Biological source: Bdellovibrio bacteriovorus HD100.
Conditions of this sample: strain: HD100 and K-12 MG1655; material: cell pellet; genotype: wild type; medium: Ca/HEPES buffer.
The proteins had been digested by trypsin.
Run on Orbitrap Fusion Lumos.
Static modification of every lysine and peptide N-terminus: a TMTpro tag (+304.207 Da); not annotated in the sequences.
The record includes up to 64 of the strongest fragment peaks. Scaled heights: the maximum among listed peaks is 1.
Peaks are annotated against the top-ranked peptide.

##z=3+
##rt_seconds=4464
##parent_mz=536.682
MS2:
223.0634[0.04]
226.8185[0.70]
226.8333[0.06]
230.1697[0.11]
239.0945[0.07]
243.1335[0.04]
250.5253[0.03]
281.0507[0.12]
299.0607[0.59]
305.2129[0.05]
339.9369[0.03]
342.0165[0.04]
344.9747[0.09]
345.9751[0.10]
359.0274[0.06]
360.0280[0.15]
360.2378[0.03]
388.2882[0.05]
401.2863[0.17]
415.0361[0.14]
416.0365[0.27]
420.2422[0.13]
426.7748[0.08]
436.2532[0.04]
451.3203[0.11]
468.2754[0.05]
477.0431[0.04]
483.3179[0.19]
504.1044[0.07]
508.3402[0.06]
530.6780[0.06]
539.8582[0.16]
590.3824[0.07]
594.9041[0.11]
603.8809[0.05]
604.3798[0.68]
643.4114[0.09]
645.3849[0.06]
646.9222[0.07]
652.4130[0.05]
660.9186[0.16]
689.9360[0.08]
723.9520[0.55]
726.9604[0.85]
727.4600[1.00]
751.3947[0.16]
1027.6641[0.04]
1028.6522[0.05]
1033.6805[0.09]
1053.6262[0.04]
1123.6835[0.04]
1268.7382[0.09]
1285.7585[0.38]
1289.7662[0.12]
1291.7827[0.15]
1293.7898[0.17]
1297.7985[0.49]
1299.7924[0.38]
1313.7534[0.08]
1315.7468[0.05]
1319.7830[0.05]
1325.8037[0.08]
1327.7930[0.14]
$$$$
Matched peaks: 401.2863 is y3 +IIR | 643.4114 is y5 +LE | 594.9041 is y7^2 +KI | 420.2422 is b1 +D | 426.7748 is b2^2 +K | 483.3179 is b3^2 +I | 539.8582 is b4^2 +L | 604.3798 is b5^2 +E | 660.9186 is b6^2 +I | 652.4130 is b6-NH3^2 | 530.6780 is p-H2O^3 | 305.2129 is tag ion
Candidate peptides: {"DKILEIIR": "75%", "DKLLEIIR": "15%"}
These differ only by I and L, which have the same mass.
Measured neutral mass: 1607.024 Da